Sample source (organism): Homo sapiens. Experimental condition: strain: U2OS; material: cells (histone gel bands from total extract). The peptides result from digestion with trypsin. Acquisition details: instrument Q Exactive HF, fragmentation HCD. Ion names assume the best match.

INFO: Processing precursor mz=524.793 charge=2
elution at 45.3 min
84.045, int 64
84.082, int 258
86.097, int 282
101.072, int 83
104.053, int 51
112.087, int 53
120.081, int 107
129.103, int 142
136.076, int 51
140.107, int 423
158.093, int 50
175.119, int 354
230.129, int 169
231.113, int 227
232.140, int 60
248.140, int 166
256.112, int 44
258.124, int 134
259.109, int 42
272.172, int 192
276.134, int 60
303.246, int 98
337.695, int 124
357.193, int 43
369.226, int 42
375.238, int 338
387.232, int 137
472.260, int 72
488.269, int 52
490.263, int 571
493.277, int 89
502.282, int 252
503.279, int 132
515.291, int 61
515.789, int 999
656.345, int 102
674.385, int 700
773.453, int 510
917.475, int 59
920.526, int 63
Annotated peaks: y1 +R = 175.119, y3 +SI = 375.238, y4 +D = 490.263, y5 +K[Propionyl] = 674.385, y5^2 = 337.695, y6 +V = 773.453, y6^2 = 387.232, y7 +F = 920.526, b2 +QF = 276.134, y1-NH3 = 158.093, y4-H2O = 472.260, b2-H2O = 258.124, b2-NH3 = 259.109, b3-H2O = 357.193, b5-H2O = 656.345, a1 = 101.072, a2 = 248.140, prec-H2O^2 = 515.789, imm. Q-NH3 = 84.045, imm. L/I = 86.097, imm. R-NH3 = 112.087, imm. F = 120.081
Matches:
- QFVK[Propionyl]DSIR (highly likely)
PTMs: propionylation on K4
Elemental formula: C47H77N13O14
Calculated mass: 1047.5713 Da
Share of listed intensity explained: 68%
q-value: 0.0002
Protein match: Protein transport protein Sec61 subunit gamma (SEC61G, P60059)
Location: 13-20
Measured neutral mass: 1047.571 Da